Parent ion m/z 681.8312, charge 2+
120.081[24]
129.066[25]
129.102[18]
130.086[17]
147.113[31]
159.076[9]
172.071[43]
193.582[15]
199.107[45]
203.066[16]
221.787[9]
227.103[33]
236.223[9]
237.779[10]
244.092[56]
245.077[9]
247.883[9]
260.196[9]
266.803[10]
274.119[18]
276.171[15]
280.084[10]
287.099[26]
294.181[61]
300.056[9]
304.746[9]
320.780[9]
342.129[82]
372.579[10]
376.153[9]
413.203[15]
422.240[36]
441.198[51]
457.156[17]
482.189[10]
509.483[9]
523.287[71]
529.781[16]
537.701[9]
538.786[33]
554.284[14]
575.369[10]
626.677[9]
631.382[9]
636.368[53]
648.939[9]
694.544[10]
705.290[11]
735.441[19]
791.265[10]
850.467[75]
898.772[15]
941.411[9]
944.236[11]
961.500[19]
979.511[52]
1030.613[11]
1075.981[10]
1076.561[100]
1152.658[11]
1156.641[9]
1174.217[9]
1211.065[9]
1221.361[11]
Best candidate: [Carbamyl]-GADPEDVITGAFK - 99%
Mods: carbamylation on the N-terminus; Molecular formula: C59H91N15O22; Calculated mass: 1361.6463 Da; Matched intensity: 70%; Source protein: Myosin regulatory light chain 11 (MYL11, Q96A32); Residues: 93-105; Taxon: Homo sapiens; Precursor neutral mass: 1361.648 Da; Order not fixed by the main ion series: G1-A2, G10-A11
Peak labels: 120.081 -> imm F; 129.066 -> internal GA; 129.102 -> y1-H2O; 130.086 -> y1-NH3; 147.113 -> y1; 159.076 -> internal TG; 172.071 -> b2; 199.107 -> internal PE-CO; 227.103 -> internal PE; 245.077 -> internal ED; 276.171 -> y2-H2O; 287.099 -> b3; 294.181 -> y2; 342.129 -> internal DPE; 422.240 -> y4; 441.198 -> internal PEDV; 457.156 -> internal DPED; 523.287 -> y5; 529.781 -> y10-H2O^2; 538.786 -> y10^2; 554.284 -> internal PEDVI; 636.368 -> y6; 735.441 -> y7; 850.467 -> y8; 961.500 -> y9-H2O; 979.511 -> y9; 1076.561 -> y10

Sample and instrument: The analysed material came from Homo sapiens. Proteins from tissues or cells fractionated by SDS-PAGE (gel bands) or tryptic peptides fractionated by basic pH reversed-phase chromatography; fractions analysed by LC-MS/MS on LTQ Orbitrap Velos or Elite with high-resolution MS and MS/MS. Digestion was done with trypsin. Ions fragmented via HCD.